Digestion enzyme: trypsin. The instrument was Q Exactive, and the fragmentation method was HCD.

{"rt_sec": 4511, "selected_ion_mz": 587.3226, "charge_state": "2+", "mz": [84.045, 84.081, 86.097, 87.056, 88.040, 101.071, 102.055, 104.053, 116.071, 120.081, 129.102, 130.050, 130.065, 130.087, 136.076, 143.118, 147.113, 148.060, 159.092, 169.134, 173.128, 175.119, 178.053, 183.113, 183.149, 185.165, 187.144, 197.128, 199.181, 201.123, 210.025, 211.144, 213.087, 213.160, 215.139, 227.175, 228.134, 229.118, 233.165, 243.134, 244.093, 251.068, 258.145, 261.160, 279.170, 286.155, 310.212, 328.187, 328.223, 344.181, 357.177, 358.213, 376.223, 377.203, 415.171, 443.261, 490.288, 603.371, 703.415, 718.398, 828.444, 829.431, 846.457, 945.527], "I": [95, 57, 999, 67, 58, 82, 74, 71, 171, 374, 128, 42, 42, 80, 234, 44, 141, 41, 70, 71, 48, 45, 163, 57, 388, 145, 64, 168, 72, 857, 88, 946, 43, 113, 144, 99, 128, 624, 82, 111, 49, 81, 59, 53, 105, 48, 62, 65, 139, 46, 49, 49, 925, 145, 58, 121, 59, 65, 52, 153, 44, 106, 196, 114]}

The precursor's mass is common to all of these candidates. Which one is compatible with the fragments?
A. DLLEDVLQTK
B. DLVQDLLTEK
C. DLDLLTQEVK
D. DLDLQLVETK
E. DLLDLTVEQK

Option B: DLVQDLLTEK. How many b and y ions does each candidate match? 4 for A, 9 for B, 3 for C, 4 for D and 3 for E.

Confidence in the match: 0.99
Identified fragments: y(1) = 147.113 | y(3) = 377.203 | y(4) = 490.288 | y(5) = 603.371 | y(6) = 718.398 | y(7) = 846.457 | y(8) = 945.527 | b(2) = 229.118 | b(3) = 328.187 | y(1)-H2O = 129.102 | y(1)-NH3 = 130.087 | y(2)-H2O = 258.145 | y(7)-H2O = 828.444 | y(7)-NH3 = 829.431 | a(1) = 88.040 | a(2) = 201.123 | internal-LLT-H2O = 310.212 | internal-LLT = 328.223 | internal-LTE = 344.181 | internal-QDL = 357.177 | immonium E-H2O = 84.045 | immonium K-NH3 = 84.081 | immonium L/I = 86.097 | immonium Q = 101.071 | immonium E = 102.055